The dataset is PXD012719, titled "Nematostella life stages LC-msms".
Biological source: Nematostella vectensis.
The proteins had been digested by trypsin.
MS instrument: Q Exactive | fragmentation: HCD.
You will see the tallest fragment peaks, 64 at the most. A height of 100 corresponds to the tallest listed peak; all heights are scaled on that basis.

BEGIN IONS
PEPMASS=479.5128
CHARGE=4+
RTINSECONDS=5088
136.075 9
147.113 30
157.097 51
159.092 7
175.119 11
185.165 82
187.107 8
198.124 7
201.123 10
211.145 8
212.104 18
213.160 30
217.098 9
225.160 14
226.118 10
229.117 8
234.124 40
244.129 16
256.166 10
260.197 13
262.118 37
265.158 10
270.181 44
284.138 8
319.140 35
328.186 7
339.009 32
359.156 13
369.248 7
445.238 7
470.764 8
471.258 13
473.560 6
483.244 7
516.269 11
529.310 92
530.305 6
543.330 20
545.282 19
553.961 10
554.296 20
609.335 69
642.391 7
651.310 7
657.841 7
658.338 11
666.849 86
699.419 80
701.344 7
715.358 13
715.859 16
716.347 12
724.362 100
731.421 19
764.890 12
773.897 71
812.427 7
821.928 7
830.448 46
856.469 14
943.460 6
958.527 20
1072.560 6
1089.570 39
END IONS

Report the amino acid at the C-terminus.
Lysine [K].

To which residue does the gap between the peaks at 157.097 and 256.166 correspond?
The residue matching the gap of 99.069 is valine (V), residue mass 99.068.

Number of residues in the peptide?
It has 16 residues.

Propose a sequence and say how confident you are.
VGVLVDN[Deamidated]KMQMRPWLK, almost certain, 99%

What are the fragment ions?
147.113: y1+ | 157.097: b2+ | 159.092: immonium W | 185.165: internal VL-CO | 213.160: internal VL | 244.129: internal N[Deamidated]K | 256.166: b3+ | 260.197: y2+ | 270.181: internal GVL | 284.138: internal PW | 328.186: internal LVD | 359.156: internal DN[Deamidated]K | 369.248: b4+ | 471.258: y7-NH3++ | 483.244: y11+++ | 516.269: y12+++ | 543.330: y4+ | 545.282: y8++ | 553.961: y13+++ | 554.296: y13+++ M+1 | 609.335: y9++ | 658.338: y10-NH3++ | 666.849: y10++ | 715.358: y11-H2O++ | 715.859: y11-H2O++ M+1 | 724.362: y11++ | 764.890: y12-H2O++ | 773.897: y12++ | 821.928: y13-NH3++ | 958.527: y7+ | 1089.570: y8+

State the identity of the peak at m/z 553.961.
Ion: y13+++. m/z: 553.961. Corresponds to the last 13 residues (LVDNKMQMRPWLK), charge 3+.

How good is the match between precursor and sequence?
Theoretical m/z 479.5128; mass error +0.1 ppm.

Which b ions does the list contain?
b2, b3 and b4.

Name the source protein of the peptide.
Vitellogenin (NEMVEDRAFT_v1g205229, A7S177), residues 979 to 994.